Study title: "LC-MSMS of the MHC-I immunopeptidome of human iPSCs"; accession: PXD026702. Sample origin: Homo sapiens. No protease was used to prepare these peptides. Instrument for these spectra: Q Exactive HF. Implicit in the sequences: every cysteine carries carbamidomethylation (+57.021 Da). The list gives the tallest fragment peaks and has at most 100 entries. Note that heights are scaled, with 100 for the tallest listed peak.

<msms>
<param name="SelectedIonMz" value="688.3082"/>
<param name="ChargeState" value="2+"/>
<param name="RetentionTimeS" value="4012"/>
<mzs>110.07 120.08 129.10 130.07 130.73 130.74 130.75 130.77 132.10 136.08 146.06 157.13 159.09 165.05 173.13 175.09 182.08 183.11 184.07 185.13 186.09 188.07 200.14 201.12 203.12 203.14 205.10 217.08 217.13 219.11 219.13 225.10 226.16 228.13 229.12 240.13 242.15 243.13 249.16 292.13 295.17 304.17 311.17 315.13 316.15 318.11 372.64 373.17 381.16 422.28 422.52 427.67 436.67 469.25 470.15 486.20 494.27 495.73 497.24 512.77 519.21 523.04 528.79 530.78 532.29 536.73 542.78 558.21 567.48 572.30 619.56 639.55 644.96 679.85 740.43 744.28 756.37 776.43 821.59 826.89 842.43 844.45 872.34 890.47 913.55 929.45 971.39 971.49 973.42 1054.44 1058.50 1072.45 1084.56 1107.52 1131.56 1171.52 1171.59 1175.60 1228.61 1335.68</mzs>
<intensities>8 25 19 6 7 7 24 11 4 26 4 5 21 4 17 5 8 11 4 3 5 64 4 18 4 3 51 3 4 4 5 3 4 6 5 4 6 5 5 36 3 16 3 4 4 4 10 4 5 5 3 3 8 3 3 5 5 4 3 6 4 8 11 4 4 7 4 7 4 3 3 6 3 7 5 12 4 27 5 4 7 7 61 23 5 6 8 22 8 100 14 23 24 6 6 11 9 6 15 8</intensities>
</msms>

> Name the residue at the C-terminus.
W, tryptophan.

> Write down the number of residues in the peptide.
Residue count: 11.

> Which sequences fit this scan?
HSWM[+15.9949]EGQVTVW, secure, 99%

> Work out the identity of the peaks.
| m/z | ion |
|---|---|
| 1054.44 | b9-H2O |
| 872.34 | b7 |
| 205.10 | y1 |
| 1072.45 | b9 |
| 159.09 | Imm-W |
| 304.17 | y2 |
| 744.28 | b6 |
| 1171.52 | b10 |
| 372.64 | b6²⁺ |
| 110.07 | Imm-H |
| 436.67 | b7²⁺ |
| 536.73 | b9²⁺ |
| 558.21 | b4 |
| 1107.52 | b10-CH4SO |
| 486.20 | b8²⁺ |
| 315.13 | int EGQ |
| 427.67 | b7-H2O²⁺ |
| 225.10 | b2 |